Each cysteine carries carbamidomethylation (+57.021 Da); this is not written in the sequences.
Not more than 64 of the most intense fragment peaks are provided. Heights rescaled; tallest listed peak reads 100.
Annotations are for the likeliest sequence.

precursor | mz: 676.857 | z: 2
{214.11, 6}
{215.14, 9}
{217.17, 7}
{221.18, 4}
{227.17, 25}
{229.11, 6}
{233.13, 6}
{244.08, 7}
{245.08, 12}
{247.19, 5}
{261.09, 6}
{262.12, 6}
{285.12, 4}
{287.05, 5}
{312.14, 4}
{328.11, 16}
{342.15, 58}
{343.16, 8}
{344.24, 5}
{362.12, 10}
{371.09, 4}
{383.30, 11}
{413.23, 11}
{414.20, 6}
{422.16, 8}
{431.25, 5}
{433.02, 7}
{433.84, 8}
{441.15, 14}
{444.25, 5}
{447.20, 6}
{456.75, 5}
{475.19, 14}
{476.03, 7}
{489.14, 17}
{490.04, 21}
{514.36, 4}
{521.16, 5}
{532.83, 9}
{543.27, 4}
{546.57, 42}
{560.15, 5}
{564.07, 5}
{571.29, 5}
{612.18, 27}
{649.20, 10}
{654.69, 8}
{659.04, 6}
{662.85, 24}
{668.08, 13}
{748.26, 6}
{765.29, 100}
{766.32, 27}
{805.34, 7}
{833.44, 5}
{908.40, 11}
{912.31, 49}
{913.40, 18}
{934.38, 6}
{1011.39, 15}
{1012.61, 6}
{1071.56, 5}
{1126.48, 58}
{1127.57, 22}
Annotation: 422.16 [y3 +SCR]; 521.16 [y4 +V]; 765.29 [y6 +PF]; 383.30 [y6 2+]; 912.31 [y7 +F]; 456.75 [y7 2+]; 1011.39 [y8 +V]; 1126.48 [y9 +D]; 227.17 [b2 +II]; 342.15 [b3 +D]; 441.15 [b4 +V]; 748.26 [y6-NH3]; 413.23 [a4]; 766.32 [y6 isotope]; 1127.57 [y9 isotope]
Proposed sequence: IIDVFPFVSCR (99%)
PTMs: only the fixed ones
Formula: C63H97N15O16S
Calculated mass: 1351.6958 Da
Bonds covered: 6 of 10
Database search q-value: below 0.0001
Taxon: Bacillus subtilis
Measured neutral mass: 1351.699 Da
Order not shown by the fragments: P6-F7, S9-R11

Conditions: Organism: Bacillus subtilis subsp. subtilis NCIB 3610 = ATCC 6051 = DSM 10. Experimental condition: strain: NCIB 3610; material: pellicle biofilm cells; time: 28 h. Proteins were digested with trypsin. Fragmentation type: HCD. Fragment m/z values are accurate only to about 0.5.